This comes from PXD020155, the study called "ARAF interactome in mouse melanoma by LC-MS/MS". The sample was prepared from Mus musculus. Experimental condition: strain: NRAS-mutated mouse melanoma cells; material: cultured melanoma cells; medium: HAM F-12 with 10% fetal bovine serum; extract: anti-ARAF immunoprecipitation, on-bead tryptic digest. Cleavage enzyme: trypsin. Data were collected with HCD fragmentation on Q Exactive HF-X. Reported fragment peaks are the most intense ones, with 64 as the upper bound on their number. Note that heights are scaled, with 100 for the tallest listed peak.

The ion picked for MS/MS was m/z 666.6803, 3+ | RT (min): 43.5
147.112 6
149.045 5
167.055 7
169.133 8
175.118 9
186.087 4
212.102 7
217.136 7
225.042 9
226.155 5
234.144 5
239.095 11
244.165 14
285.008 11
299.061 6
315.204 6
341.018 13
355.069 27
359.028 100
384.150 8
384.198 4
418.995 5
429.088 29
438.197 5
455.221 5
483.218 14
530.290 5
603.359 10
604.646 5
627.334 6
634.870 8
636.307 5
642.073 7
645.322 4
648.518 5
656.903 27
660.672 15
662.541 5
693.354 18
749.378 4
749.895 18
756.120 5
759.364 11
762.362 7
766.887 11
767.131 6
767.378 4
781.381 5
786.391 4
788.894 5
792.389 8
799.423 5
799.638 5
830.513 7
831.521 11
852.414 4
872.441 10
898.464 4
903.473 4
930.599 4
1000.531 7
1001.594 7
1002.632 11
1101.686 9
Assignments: y(1)+ +K (147.112); y(2)+ +P (244.165); y(3)+ +A (315.204); y(5)+ +SQ (530.290); y(6)+ +D (645.322); y(7)+ +N (759.364); y(8)+ +L (872.441); y(9)+ +K (1000.531); y(13)++ (693.354); y(14)++ +L (749.895); y(15)++ +V (799.423); y(2)-H2O+ (226.155); b(4)-NH3+ (384.150); b(5)-NH3+ (483.218); b(8)-H2O+ (781.381); b(9)-H2O+ (852.414); parent-H2O+++ (660.672)
Possible sequences:
1. QSANVLGEAQKLNDSQAPK	99%
Formula: C83H140N26O31 | Precursor error: +0.6 ppm | Intensity explained: 25% | Bond coverage: 11 of 18 | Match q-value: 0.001 | Neutral mass: 1997.019 Da